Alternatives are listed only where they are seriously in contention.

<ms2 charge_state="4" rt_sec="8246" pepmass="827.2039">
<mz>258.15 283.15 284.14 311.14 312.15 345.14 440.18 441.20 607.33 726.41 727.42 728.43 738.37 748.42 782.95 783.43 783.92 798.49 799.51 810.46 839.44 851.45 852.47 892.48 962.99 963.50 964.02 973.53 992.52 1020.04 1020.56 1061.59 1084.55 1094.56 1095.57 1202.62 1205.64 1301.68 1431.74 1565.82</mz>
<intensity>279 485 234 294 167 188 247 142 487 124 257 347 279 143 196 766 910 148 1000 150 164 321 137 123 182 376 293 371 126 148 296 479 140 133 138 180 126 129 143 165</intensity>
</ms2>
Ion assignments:
607.33: y5
738.37: y6 +M
851.45: y7 +L
1061.59: y9 +PI
1205.64: y11 +GS
1431.74: y13 +PE
962.99: y18^2
258.15: b3 +SAV
783.43: b8
1565.82: y29-17^2
726.41: b14-17^2
963.50: y18^2 isotope
First choice: SAVLSEPVLFLKPSTAYAPEGSPILMPAYTR
Match probability: 90%
Mods: none | Precursor error: +13.5 ppm | Share of listed intensity explained: 34% | Backbone bonds with an ion: 9 of 30 | Source protein: Oxaloacetate tautomerase FAHD1, mitochondrial (FAHD1, Q6P587) | Observed mass: 3304.786 Da

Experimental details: The biological source of the sample is Homo sapiens. Sample details: strain: HK-2; material: cells; treatment: sodium oxalate. The digest was prepared with trypsin. Run on Q Exactive, fragmented with HCD.